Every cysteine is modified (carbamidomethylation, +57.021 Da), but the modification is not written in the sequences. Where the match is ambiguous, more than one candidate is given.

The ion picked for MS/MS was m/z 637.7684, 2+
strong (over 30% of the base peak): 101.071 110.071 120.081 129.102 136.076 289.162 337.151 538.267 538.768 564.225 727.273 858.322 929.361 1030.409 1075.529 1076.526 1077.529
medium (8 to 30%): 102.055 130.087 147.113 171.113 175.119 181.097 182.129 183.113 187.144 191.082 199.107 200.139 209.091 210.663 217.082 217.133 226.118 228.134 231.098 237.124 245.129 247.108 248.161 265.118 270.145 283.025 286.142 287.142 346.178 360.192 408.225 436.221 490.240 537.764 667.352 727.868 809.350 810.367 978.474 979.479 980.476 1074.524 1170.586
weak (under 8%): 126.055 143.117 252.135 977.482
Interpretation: FPTAMYCDNR (99%)
Modifications: only the fixed ones; Monoisotopic mass: 1273.5220 Da; Error: +0.2 ppm; Matched intensity: 26%; Backbone bonds with an ion: 6 of 9; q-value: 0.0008; Protein match: Fibromodulin (FMOD, Q06828); Organism: Homo sapiens; Precursor neutral mass: 1273.522 Da; Termini: one end was not made by the enzyme; Order not shown by the fragments: F1-P2, M5-Y6, C7-D8
Marked peaks: [(1030.409, "y8"), (136.076, "Imm-Y"), (120.081, "Imm-F"), (929.361, "y7"), (289.162, "y2"), (858.322, "y6"), (564.225, "y4"), (217.133, "a2"), (175.119, "y1"), (270.145, "int. PTA"), (245.129, "b2"), (346.178, "b3"), (252.135, "int. PTA-H2O")]

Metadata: Organism(s): Homo sapiens. Sample conditions: material: aortic valve leaflet; extract: 4 M guanidine hydrochloride extract (core matrisome), deglycosylated. Cleaved with trypsin. The mass spectrometer used was Q Exactive HF, with HCD as the fragmentation method.